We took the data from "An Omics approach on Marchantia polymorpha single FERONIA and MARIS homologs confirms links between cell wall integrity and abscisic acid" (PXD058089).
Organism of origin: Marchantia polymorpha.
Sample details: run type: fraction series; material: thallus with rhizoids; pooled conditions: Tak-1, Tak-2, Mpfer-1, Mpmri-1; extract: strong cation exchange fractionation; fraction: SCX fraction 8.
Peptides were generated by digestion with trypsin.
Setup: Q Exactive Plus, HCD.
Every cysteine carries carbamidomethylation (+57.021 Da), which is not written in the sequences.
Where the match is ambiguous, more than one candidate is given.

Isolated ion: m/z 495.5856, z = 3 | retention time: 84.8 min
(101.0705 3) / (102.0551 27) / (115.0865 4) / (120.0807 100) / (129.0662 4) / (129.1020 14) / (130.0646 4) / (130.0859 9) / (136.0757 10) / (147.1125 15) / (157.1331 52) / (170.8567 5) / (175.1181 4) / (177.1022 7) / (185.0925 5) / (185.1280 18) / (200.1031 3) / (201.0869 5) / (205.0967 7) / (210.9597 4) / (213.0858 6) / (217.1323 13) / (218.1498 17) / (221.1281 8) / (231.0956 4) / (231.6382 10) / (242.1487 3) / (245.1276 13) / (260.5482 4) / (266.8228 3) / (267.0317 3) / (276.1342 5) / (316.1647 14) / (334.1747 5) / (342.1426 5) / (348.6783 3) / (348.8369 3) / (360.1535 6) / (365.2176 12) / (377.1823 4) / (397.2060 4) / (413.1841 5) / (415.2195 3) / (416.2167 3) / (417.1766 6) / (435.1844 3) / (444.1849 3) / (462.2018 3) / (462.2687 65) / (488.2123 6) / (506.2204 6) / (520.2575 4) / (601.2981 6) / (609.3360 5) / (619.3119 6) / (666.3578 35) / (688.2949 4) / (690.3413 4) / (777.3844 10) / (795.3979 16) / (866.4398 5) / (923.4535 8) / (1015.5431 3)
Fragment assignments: 147.1125 y1 | 218.1498 y2 | 365.2176 y3 | 462.2687 y4 | 231.6382 y4 2+ | 609.3360 y5 | 666.3578 y6 | 795.3979 y7 | 866.4398 y8 | 923.4535 y9 | 185.1280 b2 | 415.2195 b4 | 619.3119 b6 | 690.3413 b7 | 129.1020 y1-H2O | 130.0859 y1-NH3 | 777.3844 y7-H2O | 397.2060 b4-H2O | 601.2981 b6-H2O | 157.1331 a2 | 101.0705 int(GA-CO) | 129.0662 int(GA) | 177.1022 int(FG-CO) | 201.0869 int(AE) | 205.0967 int(FG) | 213.0858 int(ET-H2O) | 217.1323 int(FP-CO) | 231.0956 int(ET) | 245.1276 int(FP) | 276.1342 int(FGA) | 316.1647 int(PFA) | 377.1823 int(TFGA) | 435.1844 int(ETFG) | 102.0551 E immonium | 120.0807 F immonium
Potential peptides:
1) AIETFGAEGFPFAK | 99%
Modified residues: none
Formula: C71H101N15O20
Calculated monoisotopic mass: 1483.7347 Da
Explained intensity: 81%
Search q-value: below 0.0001
Precursor neutral mass: 1483.735 Da